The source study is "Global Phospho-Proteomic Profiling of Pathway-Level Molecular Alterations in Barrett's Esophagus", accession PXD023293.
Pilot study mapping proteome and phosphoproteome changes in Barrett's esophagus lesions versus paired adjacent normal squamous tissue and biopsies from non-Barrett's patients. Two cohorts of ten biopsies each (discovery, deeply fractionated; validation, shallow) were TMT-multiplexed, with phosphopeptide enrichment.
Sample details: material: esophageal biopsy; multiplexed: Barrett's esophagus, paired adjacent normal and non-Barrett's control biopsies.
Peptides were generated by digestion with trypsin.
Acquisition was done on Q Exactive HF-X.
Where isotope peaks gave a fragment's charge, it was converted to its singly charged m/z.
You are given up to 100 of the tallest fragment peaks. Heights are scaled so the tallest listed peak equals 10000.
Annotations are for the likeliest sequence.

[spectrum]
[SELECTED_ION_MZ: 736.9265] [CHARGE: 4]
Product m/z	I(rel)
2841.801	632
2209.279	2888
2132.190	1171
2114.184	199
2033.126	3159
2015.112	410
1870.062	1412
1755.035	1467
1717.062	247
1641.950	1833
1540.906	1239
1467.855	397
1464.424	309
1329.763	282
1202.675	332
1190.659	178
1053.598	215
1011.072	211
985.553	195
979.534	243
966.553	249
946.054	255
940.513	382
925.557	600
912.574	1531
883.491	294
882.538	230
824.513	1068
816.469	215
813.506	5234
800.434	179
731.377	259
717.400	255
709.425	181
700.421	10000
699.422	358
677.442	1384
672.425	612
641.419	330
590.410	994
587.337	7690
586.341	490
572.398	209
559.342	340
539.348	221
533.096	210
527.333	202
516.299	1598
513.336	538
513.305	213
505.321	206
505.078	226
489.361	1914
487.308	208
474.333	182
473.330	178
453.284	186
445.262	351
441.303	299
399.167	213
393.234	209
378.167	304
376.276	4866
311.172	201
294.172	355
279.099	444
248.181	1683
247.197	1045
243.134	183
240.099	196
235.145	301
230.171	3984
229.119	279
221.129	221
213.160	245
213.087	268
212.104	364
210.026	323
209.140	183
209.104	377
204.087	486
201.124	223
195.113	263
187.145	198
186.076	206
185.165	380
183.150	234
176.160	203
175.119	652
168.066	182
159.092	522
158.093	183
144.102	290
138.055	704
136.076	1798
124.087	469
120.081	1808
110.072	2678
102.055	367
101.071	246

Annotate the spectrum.
y_1 (376.276) | y_2 (489.361) | y_3 (590.410) | y_4 (677.442) | y_5 (824.513) | y_6 (925.557) | y_9 (1540.906) | y_10 (1641.950) | y_11 (1755.035) | y_12 (1870.062) | y_13 (2033.126) | y_14 (2132.190) | y_20^2 (1329.763) | b_3 (445.262) | b_4 (516.299) | b_5 (587.337) | b_6 (700.421) | b_7 (813.506) | b_8 (912.574) | b_10 (1190.659) | b_14^2 (946.054) | y_3-H2O (572.398) | y_13-H2O (2015.112) | y_14-H2O (2114.184) | a_5 (559.342) | a_6 (672.425) | int(IV-CO) (185.165) | int(DI-CO) (201.124) | int(IV) (213.160) | int(DI) (229.119) | int(YD) (279.099) | int(VYD) (378.167) | int(K[TMT6plex]E) (487.308) | int(TK[TMT6plex]EE) (717.400) | E immonium (102.055) | F immonium (120.081) | Y immonium (136.076) | tag ion (230.171)

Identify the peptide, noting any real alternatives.
[TMT6plex]-GSAAAIIVYDITK[TMT6plex]EETFSTLK[TMT6plex] (high)